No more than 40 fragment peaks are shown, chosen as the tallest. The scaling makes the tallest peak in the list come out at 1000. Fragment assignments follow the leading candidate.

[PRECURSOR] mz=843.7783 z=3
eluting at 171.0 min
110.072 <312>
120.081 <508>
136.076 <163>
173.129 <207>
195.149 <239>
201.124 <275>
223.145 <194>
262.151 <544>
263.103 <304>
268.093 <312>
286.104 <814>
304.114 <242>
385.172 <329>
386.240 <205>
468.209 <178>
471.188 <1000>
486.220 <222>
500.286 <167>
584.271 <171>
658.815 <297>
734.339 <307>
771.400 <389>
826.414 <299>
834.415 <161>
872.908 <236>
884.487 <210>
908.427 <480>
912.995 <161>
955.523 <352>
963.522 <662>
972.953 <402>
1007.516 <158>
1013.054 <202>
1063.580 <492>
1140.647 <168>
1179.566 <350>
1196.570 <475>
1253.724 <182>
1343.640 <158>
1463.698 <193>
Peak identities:
ion	m/z
y2-17	201.12
b3-18	286.10
b3	304.11
b4-18	385.17
y4	386.24
b5-18	486.22
y5	500.29
y8	771.40
y9	884.49
y10	955.52
Rank 1: DSTVTVTNDGATILK[Carboxymethyl]AIGVDNPAAK, probability 35%; alternatively anything else, probability 65%

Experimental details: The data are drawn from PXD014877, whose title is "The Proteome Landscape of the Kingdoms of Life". Peptides were produced with trypsin as the protease. The instrument in this experiment was Q Exactive; ions were fragmented by HCD.